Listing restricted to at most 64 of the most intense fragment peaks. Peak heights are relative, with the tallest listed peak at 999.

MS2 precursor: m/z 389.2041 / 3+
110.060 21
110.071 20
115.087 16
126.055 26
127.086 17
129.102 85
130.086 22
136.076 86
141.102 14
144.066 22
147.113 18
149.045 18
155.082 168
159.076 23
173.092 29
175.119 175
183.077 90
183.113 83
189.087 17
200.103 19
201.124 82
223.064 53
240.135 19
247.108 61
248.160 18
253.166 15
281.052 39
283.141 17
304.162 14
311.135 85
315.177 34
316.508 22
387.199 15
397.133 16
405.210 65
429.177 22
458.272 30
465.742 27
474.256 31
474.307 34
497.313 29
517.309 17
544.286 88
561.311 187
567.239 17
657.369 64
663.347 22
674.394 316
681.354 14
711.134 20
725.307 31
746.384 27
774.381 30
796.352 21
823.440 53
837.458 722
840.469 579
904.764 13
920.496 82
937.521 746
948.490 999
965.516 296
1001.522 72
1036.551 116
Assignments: 175.119 y1+; 304.162 y2+; 405.210 y3+; 561.311 y4+; 674.394 y5+; 837.458 y6+; 965.516 y7+; 1036.551 y8+; 387.199 y3-H2O+; 544.286 y4-NH3+; 657.369 y5-NH3+; 948.490 y7-NH3+; 474.256 y7-H2O++; 183.077 b2-H2O+; 311.135 b3-H2O+; 173.092 a2+; 200.103 internal-AQ; 136.076 immonium Y
Suggested sequence: EAQYIRTER
Certainty: 0.99
Mods: none
Elemental formula: C49H80N16O17
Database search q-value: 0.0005
Organism: Homo sapiens
Order not fixed by the main ion series: none

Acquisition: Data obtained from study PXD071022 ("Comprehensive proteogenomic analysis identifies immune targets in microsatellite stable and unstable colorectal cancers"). The sample was prepared from Homo sapiens. The sample: material: primary tumor tissue (colon); clinical group: colorectal adenocarcinoma; extract: HLA class I peptides (W6/32 immunoprecipitation). No protease digestion was performed before the peptides were measured. The instrument was Orbitrap Ascend.